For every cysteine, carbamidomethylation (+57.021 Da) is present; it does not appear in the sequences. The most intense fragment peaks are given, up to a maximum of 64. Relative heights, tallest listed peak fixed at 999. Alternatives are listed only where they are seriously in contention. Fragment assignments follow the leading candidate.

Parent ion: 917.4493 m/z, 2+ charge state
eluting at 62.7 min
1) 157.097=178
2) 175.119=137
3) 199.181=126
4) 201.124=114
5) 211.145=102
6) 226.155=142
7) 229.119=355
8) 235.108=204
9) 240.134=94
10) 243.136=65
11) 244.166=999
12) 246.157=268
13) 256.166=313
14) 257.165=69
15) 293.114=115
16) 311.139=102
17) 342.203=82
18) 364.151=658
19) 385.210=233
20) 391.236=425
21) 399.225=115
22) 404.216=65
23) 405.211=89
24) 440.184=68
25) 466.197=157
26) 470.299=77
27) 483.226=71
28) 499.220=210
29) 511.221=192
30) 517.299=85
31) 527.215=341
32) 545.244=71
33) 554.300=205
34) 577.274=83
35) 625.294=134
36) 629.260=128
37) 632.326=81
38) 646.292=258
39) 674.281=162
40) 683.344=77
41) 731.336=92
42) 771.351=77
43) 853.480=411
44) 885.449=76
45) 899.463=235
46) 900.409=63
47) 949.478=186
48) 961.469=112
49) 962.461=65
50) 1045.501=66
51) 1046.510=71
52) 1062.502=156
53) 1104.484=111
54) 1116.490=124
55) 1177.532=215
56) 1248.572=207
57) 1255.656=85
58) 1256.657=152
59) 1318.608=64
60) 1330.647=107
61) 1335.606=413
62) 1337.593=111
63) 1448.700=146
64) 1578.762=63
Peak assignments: 405.211 is y4, 949.478 is y9, 625.294 is b5, 771.351 is y14-NH3++, 483.226 is b8-NH3++, 885.449 is parent-CH4SO++
Potential peptides: {"FKGQ(+0.98)YLM(+15.99)PNIGYGSNK": 0.20, "FKGQYLM(+15.99)PNIGYGSNK picked at isotope +1": 0.10, "DSETRRLQDEVEEAR picked at isotope +1": 0.05}
Observed mass: 1832.884 Da

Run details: Taxon: Bombyx mori. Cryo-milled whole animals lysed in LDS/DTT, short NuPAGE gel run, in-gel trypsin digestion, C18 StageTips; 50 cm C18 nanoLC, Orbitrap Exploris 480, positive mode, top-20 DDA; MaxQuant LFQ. Experimental condition: material: whole animal; time: pupa, day 3 post-pupation; stage: pupa. The protein sample was treated with trypsin for digestion. MS instrument: Orbitrap Exploris 480 | fragmentation: HCD.